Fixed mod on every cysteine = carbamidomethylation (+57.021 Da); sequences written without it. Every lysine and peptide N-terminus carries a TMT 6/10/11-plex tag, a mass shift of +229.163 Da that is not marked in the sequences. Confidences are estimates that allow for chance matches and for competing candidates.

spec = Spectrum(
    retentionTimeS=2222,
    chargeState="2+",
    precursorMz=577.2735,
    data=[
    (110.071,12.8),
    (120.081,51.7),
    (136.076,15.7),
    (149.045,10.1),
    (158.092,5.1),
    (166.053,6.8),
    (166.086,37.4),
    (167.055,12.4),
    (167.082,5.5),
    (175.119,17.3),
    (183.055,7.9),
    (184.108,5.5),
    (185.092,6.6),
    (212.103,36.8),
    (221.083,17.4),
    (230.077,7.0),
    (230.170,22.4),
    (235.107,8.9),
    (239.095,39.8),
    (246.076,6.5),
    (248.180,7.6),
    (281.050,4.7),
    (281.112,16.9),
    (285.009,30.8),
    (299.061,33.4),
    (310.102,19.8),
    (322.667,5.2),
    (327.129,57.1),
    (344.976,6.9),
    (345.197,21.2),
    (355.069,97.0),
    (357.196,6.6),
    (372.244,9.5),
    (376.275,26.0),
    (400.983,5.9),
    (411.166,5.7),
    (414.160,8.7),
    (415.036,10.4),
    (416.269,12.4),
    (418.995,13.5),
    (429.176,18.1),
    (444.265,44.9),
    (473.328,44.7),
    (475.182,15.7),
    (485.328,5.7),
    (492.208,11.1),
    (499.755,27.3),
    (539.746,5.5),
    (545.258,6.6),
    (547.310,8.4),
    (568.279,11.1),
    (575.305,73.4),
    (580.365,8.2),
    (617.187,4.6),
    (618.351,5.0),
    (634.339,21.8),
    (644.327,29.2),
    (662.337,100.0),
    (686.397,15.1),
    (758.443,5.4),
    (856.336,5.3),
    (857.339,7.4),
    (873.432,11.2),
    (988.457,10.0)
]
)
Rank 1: DVMSPNDF, probability 0.99
Precursor error: +0.0 ppm
Backbone bonds with an ion: 6 of 7
Observed mass: 1152.532 Da
Stretches of unproven order: P5-N6
Fragment matches: 120.081: imm F | 166.086: y1 | 230.170: tag ion | 281.112: y2 | 327.129: internal-PND | 345.197: b1 | 414.160: internal-SPND | 416.269: a2 | 444.265: b2 | 475.182: y4-NH3 | 492.208: y4 | 547.310: a3 | 575.305: b3 | 634.339: a4 | 644.327: b4-H2O | 662.337: b4 | 873.432: b6 | 988.457: b7

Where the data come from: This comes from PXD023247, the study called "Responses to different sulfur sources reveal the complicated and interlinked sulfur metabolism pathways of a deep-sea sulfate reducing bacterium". The biological source of the sample is Oceanidesulfovibrio marinus. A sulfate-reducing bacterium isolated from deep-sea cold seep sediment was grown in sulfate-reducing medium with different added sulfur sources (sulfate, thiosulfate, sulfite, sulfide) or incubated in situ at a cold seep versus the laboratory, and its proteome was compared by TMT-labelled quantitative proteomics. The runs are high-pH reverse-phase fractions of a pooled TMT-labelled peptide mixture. Conditions of this sample: run type: fraction series; strain: CS1; material: cells. Protein digestion was performed with trypsin. These are HCD spectra acquired on Q Exactive Plus.